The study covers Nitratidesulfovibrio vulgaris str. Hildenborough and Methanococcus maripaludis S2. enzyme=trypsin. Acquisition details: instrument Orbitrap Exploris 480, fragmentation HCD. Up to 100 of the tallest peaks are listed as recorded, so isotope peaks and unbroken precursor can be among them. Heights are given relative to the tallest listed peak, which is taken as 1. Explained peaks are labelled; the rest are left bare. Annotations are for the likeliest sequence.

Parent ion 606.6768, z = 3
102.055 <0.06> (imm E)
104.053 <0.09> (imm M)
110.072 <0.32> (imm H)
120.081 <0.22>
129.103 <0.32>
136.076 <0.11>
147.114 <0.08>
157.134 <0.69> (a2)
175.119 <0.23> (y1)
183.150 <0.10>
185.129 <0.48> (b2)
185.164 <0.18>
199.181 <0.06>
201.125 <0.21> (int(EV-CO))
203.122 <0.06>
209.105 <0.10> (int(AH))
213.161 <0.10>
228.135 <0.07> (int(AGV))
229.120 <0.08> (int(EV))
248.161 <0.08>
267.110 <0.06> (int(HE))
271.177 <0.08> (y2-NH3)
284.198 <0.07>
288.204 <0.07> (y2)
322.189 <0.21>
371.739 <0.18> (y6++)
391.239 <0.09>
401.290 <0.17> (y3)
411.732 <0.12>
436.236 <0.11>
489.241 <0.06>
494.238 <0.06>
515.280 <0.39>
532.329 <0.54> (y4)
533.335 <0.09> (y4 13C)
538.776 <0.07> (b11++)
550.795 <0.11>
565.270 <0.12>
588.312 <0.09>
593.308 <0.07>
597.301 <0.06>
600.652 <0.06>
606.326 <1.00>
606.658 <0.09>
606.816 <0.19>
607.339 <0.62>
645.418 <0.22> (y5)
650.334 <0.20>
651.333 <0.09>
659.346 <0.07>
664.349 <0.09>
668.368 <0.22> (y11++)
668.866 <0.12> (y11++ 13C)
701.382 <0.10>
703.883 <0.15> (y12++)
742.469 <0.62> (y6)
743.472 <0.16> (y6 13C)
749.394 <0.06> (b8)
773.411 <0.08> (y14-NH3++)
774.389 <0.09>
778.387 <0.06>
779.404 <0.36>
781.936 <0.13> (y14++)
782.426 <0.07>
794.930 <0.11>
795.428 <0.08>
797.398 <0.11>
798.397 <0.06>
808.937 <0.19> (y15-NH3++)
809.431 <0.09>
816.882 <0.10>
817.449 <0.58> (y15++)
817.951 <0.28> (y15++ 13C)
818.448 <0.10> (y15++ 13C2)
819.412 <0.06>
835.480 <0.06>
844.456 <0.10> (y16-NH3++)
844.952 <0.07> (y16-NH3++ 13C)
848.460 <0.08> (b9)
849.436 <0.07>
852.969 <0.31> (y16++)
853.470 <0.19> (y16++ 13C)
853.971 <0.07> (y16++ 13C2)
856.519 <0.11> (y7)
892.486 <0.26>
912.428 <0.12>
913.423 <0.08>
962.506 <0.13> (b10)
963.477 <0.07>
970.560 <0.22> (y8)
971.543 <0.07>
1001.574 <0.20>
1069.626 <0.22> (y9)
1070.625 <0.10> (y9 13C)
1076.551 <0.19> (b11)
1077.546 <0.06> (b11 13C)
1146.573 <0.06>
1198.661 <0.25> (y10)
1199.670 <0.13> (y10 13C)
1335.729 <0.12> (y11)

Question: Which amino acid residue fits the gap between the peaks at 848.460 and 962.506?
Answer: Between the peaks lies a gap of 114.046, matching asparagine (N), for which the residue mass is 114.043.

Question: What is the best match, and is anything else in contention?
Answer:
  LAAGVAHEVNNPLMLIR (high, 99%)